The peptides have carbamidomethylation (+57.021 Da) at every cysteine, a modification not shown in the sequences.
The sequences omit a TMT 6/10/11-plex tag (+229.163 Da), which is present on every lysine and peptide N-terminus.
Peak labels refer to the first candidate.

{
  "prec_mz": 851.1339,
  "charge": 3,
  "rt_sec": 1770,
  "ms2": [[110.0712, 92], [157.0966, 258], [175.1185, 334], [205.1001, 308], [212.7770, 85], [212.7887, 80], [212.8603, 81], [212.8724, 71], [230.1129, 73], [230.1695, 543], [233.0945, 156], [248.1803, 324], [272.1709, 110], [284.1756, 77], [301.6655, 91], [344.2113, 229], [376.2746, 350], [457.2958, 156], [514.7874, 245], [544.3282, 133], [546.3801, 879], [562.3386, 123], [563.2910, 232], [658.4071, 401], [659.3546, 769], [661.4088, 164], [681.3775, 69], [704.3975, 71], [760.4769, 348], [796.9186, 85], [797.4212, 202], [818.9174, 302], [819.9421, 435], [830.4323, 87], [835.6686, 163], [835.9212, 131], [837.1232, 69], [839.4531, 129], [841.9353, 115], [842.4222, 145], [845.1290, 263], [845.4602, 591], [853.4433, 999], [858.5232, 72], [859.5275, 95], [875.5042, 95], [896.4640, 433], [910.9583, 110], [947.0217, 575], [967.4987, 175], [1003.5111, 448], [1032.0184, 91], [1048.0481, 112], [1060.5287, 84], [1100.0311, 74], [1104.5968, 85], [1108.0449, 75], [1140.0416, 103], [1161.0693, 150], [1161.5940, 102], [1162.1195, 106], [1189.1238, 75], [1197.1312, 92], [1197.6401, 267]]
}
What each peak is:
546.38 y3
659.35 b4
845.46 precursor-NH3+++
947.02 y15++
230.17 whole tag
1003.51 b16++
896.46 b14++
376.27 y1
760.48 y5
845.13 precursor-H2O+++
514.79 b7++
344.21 b1
661.41 y4
457.30 b2
544.33 b3
1048.05 y17++
875.50 y6
110.07 Imm-H
1032.02 b17++
830.43 b13-NH3++
1104.60 y18++
681.38 b10++
Possible identities:
  NLSN[+0.9840]NVRPVHSVEDVDGLK, probability 99%
Mods: deamidation on N4
Chemical formula: C104[13C]8H185N29[15N]2O36
Share of listed intensity explained: 48%
Bond coverage: 12 of 18
Neutral mass: 2550.380 Da
Residues whose order the peaks leave open: N5-R7, P8-H10, S11-E13

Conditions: The sample was obtained from Oceanidesulfovibrio marinus. Digestion protease: trypsin. The peptide ions were fragmented by HCD; the mass spectrometer was Q Exactive Plus.